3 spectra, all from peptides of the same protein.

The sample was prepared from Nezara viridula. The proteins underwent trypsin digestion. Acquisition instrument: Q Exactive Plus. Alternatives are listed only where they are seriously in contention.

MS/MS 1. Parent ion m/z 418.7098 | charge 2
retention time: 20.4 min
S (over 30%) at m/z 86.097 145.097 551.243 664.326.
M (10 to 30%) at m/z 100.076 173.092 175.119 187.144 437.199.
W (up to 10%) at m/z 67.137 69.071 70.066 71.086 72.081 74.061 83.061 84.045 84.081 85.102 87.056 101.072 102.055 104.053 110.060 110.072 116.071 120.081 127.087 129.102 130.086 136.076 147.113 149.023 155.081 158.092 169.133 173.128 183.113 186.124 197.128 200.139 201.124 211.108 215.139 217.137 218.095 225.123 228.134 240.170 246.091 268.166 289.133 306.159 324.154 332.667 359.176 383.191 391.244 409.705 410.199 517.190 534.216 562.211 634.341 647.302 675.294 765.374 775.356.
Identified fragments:
y(1) +R 175.119
y(2) +M 306.159
y(3) +M 437.199
y(4) +N 551.243
y(5) +I 664.326
y(5)^2 332.667
y(6) +T 765.374
y(6)^2 383.191
b(2) +AT 173.092
y(1)-NH3 158.092
y(2)-NH3 289.133
y(4)-NH3 534.216
y(5)-NH3 647.302
y(5)-NH3^2 324.154
b(2)-H2O 155.081
b(3)-H2O 268.166
a(2) 145.097
p-H2O^2 409.705
p-NH3^2 410.199
int. TI-CO 187.144
int. TI-H2O 197.128
int. IN-CO 200.139
int. TI 215.139
int. NM-CO 218.095
int. IN 228.134
int. NM 246.091
int. INM 359.176
imm(T) 74.061
imm(L/I) 86.097
imm(N) 87.056
imm(M) 104.053
Best candidate: ATINMMR
Probability correct: 99%
Lower-ranked matches: none

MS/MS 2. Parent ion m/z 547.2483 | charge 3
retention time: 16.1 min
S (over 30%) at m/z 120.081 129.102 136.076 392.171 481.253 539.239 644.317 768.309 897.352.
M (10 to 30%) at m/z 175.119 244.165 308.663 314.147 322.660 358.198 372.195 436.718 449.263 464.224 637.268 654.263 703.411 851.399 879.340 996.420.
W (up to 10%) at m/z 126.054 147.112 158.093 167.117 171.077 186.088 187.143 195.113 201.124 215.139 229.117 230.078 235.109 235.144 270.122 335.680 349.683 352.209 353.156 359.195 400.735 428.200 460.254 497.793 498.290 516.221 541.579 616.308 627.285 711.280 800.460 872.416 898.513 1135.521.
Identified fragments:
y(1) +R 175.119
y(3) +GC[+57.0215] 392.171
y(4) +F 539.239
y(4)^2 270.122
y(5) +D 654.263
y(6) +G 711.280
y(7) +G 768.309
y(8) +E 897.352
y(9) +V 996.420
b(4) 481.253
b(5) +Y 644.317
b(5)^2 322.660
b(6)^2 +V 372.195
b(7) +E 872.416
b(7)^2 436.718
y(1)-NH3 158.093
y(8)-H2O 879.340
b(4)-NH3 464.224
b(5)-NH3 627.285
b(5)-NH3^2 314.147
b(7)-NH3^2 428.200
p-NH3^3 541.579
int. VE-CO 201.124
int. VE 229.117
int. GGD 230.078
int. TNH 353.156
int. TNHY 516.221
imm(F) 120.081
imm(Y) 136.076
Best candidate: KTNHYVEGGDFGC[+57.0215]R
Probability correct: 99%
Lower-ranked matches: none

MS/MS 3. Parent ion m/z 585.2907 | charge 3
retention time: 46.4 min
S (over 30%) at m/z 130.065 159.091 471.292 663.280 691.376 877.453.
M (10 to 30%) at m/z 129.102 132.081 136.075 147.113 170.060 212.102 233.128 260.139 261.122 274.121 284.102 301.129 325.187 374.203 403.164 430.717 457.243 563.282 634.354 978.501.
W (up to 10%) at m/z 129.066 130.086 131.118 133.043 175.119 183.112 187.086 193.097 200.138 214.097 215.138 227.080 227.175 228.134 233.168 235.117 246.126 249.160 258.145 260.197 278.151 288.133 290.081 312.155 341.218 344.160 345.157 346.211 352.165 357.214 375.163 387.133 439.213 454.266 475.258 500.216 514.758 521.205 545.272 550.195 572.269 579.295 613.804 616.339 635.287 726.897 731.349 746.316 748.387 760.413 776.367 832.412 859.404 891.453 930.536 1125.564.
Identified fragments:
y(1) +K 147.113
y(2) +L 260.197
y(4) +PN 471.292
y(5) +Y 634.354
y(6) +G 691.376
y(7) +W 877.453
y(8) +T 978.501
b(2) +IC[+57.0215] 274.121
b(3) +E 403.164
b(4) +P 500.216
b(5) +Y 663.280
b(6) +I 776.367
y(1)-H2O 129.102
y(1)-NH3 130.086
y(3)-NH3 357.214
y(4)-NH3 454.266
y(7)-NH3^2 430.717
b(7)-H2O 859.404
a(2) 246.126
a(5) 635.287
int. NL-CO 200.138
int. PN 212.102
int. IT 215.138
int. NL 228.134
int. PY-CO 233.128
int. TW-CO 260.139
int. PY 261.122
int. TW 288.133
int. C[+57.0215]E 290.081
int. PNL 325.187
int. TWG 345.157
int. YPN 375.163
int. C[+57.0215]EP 387.133
int. PYIT 475.258
int. C[+57.0215]EPY 550.195
imm(C(cam)) 133.043
imm(Y) 136.075
imm(W) 159.091
Best candidate: IC[+57.0215]EPYITWGYPNLK
Probability correct: 99%
Lower-ranked matches: none

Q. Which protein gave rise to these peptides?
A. Large ribosomal subunit protein uL30 (NEZAVI_LOCUS8532, A0A9P0HBI2).

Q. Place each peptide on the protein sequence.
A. ATINMMR (151-157), ICEPYITWGYPNLK (158-171), KTNHYVEGGDFGCR (246-259).

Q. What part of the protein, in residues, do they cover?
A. 35 of 271 residues (13%).